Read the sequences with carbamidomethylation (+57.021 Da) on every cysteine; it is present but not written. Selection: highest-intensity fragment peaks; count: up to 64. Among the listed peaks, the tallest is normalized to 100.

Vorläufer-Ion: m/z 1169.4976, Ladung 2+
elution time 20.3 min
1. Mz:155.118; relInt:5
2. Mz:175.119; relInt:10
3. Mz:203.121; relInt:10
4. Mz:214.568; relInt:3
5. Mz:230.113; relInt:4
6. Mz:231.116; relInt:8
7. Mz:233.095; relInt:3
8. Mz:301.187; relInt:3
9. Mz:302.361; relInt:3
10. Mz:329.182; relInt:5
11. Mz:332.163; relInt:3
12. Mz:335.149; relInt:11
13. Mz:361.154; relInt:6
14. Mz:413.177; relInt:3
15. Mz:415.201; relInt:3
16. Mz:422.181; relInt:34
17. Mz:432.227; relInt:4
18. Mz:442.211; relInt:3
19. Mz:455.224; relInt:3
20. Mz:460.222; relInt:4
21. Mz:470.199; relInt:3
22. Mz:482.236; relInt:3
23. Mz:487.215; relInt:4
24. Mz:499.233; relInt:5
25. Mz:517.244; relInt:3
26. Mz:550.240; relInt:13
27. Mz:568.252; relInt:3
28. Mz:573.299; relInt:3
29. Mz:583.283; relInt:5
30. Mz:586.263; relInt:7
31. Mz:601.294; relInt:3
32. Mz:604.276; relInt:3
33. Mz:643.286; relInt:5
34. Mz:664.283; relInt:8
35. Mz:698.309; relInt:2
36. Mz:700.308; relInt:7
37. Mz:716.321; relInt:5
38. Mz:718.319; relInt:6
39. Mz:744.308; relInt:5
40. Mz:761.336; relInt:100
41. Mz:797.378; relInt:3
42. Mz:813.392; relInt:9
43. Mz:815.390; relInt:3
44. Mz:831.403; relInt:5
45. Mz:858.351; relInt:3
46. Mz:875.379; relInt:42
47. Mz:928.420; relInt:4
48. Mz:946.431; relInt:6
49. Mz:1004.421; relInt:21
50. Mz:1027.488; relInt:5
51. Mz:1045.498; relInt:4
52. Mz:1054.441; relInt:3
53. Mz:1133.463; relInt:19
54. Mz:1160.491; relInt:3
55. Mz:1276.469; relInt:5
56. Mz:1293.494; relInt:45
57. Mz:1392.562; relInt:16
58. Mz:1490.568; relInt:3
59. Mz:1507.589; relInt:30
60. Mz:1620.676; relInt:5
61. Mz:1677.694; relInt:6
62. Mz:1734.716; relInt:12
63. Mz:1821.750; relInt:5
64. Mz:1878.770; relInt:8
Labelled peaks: 175.119 -> y1, 203.121 -> a2, 230.113 -> internal TGA, 231.116 -> b2, 233.095 -> internal MT, 332.163 -> b3, 335.149 -> y2, 361.154 -> internal MTGA, 422.181 -> y3, 432.227 -> a5, 442.211 -> b5-H2O, 460.222 -> b5, 499.233 -> b6-H2O, 517.244 -> b6, 550.240 -> y4, 586.263 -> b7-H2O, 604.276 -> b7, 643.286 -> b8-H2O, 664.283 -> y5, 700.308 -> b9-H2O, 718.319 -> b9, 744.308 -> y6-NH3, 761.336 -> y6, 813.392 -> b10-H2O, 831.403 -> b10, 858.351 -> y7-NH3, 875.379 -> y7, 928.420 -> b11-H2O, 946.431 -> b11, 1004.421 -> y8, 1027.488 -> b12-H2O, 1045.498 -> b12, 1054.441 -> y20²⁺, 1133.463 -> y9, 1160.491 -> precursor-H2O²⁺, 1276.469 -> y10-NH3, 1293.494 -> y10, 1392.562 -> y11, 1490.568 -> y12-NH3, 1507.589 -> y12, 1620.676 -> y13, 1677.694 -> y14, 1734.716 -> y15, 1821.750 -> y16, 1878.770 -> y17
First choice: VMTGAGSGGIDVCEENPNQSCR, 99%
Mods: only the fixed ones
Molecular formula: C90H148N30O37S3
Monoisotopic mass: 2336.9784 Da
Mass error: +1.0 ppm
Share of listed intensity explained: 89%
Protein's organism: Legionella pneumophila
Stretches of unproven order: V1-M2, G4-A5

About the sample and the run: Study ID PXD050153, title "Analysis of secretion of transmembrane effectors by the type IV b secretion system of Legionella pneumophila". Taxonomy: Legionella pneumophila. Enzymatic digestion was performed using trypsin. How were the spectra acquired? On Q Exactive, using HCD.